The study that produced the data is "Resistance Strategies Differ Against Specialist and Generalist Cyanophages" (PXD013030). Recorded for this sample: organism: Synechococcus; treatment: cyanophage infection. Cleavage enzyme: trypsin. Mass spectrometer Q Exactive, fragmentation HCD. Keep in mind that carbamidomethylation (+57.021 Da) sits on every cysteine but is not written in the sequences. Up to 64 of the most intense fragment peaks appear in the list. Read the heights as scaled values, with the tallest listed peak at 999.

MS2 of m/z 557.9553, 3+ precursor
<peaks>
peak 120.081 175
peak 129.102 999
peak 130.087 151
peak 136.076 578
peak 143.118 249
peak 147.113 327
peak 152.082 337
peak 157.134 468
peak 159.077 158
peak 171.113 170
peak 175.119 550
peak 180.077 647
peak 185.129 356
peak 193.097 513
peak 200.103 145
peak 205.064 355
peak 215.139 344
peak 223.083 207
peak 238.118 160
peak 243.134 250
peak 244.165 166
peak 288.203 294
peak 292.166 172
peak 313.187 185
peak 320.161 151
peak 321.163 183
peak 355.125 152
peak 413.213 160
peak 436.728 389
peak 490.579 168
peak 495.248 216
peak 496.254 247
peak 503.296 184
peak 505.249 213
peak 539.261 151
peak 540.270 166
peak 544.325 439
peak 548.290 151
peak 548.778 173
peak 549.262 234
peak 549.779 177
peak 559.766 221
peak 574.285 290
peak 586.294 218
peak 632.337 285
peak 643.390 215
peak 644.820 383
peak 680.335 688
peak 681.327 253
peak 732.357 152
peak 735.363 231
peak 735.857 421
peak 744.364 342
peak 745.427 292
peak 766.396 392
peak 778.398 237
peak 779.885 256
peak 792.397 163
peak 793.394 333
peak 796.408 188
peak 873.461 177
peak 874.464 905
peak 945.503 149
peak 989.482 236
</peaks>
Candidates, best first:
1. LAQAGLEGCEVSGRPK (0.99)
Matched intensity: 34%
Backbone bonds with an ion: 10 of 15
Observed mass: 1670.844 Da
Residues the ladder does not order: G5-L6, G8-E10, S12-R14
Peak annotations: 129.102 y1-18, 680.335 y13(2+), 157.134 a2, 544.325 y5, 735.857 y14-17(2+), 644.820 y12(2+), 185.129 b2, 744.364 y14(2+), 147.113 y1, 779.885 y15(2+), 989.482 y9, 735.363 y14-18(2+), 559.766 y10(2+), 495.248 y9(2+), 643.390 y6, 313.187 b3, 244.165 y2, 130.087 y1-17